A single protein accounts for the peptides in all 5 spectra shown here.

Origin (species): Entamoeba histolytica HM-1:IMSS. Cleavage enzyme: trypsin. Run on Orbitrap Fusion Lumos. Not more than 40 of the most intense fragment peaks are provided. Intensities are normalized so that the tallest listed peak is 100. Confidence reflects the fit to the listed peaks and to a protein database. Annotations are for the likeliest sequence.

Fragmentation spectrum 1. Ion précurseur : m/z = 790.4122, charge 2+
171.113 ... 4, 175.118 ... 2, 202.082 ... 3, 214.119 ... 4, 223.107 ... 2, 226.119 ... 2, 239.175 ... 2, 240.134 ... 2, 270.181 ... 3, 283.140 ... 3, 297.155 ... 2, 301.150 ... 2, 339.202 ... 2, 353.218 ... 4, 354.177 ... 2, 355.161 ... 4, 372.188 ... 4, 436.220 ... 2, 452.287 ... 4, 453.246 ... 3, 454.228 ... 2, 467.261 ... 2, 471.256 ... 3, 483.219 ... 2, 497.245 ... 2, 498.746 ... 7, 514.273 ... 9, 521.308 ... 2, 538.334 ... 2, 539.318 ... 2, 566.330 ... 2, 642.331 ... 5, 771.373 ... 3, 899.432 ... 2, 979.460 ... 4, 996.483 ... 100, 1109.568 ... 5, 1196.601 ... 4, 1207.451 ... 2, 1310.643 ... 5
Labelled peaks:
171.11	b2
175.12	y1
202.08	NS internal
214.12	VN internal
226.12	PQ internal
270.18	b3
283.14	VNS-18 internal
301.15	VNS internal
339.20	IPQ internal
355.16	PQE internal
453.25	b5-18
454.23	b5-17
471.26	b5
483.22	PQEQ internal
497.25	y4-17
498.75	y8^2
514.27	y4
566.33	b6-18
642.33	y5
771.37	y6
899.43	y7
979.46	y8-17
996.48	y8
1109.57	y9
1196.60	y10
1310.64	y11
Hits: {"GLVNSIPQEQPNQR": "99%"}

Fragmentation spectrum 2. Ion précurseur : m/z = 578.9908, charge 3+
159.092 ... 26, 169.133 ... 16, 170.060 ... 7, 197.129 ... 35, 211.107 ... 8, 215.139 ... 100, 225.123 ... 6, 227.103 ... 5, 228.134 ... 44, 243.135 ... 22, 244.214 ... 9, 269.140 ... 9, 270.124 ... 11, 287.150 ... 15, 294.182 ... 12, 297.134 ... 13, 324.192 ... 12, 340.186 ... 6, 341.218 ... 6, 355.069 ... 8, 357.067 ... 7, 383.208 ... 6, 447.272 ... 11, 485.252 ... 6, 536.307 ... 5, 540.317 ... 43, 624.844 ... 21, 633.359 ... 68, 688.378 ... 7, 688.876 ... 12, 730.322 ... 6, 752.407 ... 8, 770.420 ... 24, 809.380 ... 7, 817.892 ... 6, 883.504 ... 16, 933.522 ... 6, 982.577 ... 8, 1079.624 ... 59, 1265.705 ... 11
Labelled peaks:
159.09	imm(W)
169.13	PV-28 internal
197.13	PV internal
215.14	a2
225.12	b2-18
227.10	PE internal
228.13	VQ internal
243.14	b2
294.18	y2
324.19	b3-18
340.19	PEL internal
341.22	IVQ internal
383.21	WPV internal
447.27	PVLH internal
536.31	y4
540.32	y9^2
624.84	y10-17^2
633.36	y5
688.38	y11-18^2
688.88	y11-17^2
752.41	y6-18
770.42	y6
883.50	y7
982.58	y8
1079.62	y9
1265.71	y10
Hits: {"EIVQWPVLHPELFK": "99%"}

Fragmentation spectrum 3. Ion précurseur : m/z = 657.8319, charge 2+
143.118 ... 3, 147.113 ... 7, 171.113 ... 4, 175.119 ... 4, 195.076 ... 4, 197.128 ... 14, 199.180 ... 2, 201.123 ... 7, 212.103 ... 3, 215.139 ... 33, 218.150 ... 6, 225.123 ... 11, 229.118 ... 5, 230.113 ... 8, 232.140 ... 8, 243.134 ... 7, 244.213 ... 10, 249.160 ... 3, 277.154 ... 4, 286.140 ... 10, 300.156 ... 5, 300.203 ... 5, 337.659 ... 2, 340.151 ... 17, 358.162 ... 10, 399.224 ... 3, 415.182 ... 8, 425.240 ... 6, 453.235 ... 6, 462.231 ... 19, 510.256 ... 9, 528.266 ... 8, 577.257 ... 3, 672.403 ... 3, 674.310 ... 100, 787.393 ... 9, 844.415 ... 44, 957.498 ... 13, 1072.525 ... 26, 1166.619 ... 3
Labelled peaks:
143.12	LG-28 internal
171.11	LG internal
175.12	y1
201.12	ID-28 internal
215.14	a2
225.12	b2-18
229.12	ID internal
232.14	y2
243.13	b2
286.14	DLG internal
337.66	y6^2
340.15	b3-18
358.16	b3
399.22	IDLG internal
453.24	b4-18
462.23	y4
510.26	b5-18
528.27	b5
577.26	y5
674.31	y6
787.39	y7
844.42	y8
957.50	y9
1072.53	y10
Hits: {"EIDLGIPDTEGR": "99%"}

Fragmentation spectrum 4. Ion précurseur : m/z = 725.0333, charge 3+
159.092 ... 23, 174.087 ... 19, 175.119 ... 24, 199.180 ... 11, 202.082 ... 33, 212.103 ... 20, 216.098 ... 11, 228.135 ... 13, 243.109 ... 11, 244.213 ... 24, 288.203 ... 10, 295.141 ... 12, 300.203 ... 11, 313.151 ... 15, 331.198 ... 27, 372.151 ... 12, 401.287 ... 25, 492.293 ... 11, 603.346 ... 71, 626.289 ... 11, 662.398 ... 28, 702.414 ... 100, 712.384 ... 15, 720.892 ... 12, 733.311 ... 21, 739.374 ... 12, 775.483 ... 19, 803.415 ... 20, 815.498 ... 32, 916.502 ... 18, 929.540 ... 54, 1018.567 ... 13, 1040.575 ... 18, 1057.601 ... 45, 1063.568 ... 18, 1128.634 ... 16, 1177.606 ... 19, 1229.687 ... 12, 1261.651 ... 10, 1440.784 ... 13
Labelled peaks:
174.09	a2
175.12	y1
202.08	b2
212.10	PN internal
216.10	SQ internal
228.14	NL internal
243.11	QN internal
288.20	y2
295.14	PNT-18 internal
313.15	PNT internal
372.15	b4-18
401.29	y3
603.35	y5
626.29	PNTAQN internal
702.41	y6
712.38	y13-17^2
720.89	y13^2
733.31	b7
815.50	y7
929.54	y8
1040.58	y9-17
1057.60	y9
1128.63	y10
1229.69	y11
1440.78	y13
Hits: {"NSSTSQQPNTAQNLVSDLLR": "99%"}

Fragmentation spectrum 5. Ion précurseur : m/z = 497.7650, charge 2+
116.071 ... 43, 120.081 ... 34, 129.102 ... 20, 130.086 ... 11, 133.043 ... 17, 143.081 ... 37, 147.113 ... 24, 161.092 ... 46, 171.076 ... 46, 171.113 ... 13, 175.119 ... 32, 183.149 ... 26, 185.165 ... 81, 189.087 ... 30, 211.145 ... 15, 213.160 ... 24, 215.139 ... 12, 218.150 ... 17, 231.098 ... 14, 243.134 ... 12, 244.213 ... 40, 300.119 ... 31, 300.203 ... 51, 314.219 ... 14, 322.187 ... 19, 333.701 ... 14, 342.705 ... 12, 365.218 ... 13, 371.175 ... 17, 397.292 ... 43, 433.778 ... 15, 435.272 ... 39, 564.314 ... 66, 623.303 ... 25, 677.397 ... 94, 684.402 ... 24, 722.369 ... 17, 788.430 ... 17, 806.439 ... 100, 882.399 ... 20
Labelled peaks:
120.08	imm(F)
161.09	a2
171.08	b2-18
175.12	y1
189.09	b2
215.14	EL-28 internal
231.10	TE internal
243.13	EL internal
300.12	b3-18
322.19	y2
435.27	y3
564.31	y4
677.40	y5
788.43	y6-18
806.44	y6
Hits: {"STELELFR": "99%"}

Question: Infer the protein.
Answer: Cell division cycle protein 48, putative (EHI_045120, C4LTC5).

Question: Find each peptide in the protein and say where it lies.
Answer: STELELFR (35-42), EIDLGIPDTEGR (354-365), EIVQWPVLHPELFK (479-492), GLVNSIPQEQPNQR (747-760), NSSTSQQPNTAQNLVSDLLR (761-780).

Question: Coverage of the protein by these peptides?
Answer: They cover 68 of 794 residues (9%).